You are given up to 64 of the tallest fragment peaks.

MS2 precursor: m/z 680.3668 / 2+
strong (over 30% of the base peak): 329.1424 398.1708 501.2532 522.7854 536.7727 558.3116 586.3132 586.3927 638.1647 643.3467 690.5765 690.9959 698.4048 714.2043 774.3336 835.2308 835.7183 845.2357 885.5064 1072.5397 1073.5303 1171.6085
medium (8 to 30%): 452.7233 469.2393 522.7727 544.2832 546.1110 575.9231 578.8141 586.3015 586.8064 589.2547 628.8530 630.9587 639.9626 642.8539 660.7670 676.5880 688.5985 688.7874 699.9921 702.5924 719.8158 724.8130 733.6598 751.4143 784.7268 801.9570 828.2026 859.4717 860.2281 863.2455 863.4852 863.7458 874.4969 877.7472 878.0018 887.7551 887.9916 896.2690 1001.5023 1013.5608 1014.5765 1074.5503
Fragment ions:
- 586.3927: y6
- 885.5064: y9 +NNA
- 1013.5608: y10 +Q
- 589.2547: b6
- 774.3336: b8 +NA
- 1001.5023: b10 +KV
- 501.2532: b10(2+)
- 1072.5397: b11 +A
- 536.7727: b11(2+)
- 1171.6085: b12 +V
- 586.3015: b12(2+)
- 642.8539: b13(2+) +L
- 329.1424: b4-H2O
- 586.8064: b12(2+)+i
Likeliest peptide: STSAQNNAKVAVLG (firm)
Mods: none
Chemical formula: C56H98N18O21
Monoisotopic mass: 1358.7154 Da
Cleavages seen: 8 of 13
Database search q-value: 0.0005
Protein match: Malate dehydrogenase, mitochondrial (Mdh2, P08249)

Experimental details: Organism: Mus musculus. Recorded for this sample: material: liver; extract: endogenous peptide extract. The samples were not digested with a protease. Instrument for these spectra: timsTOF HT.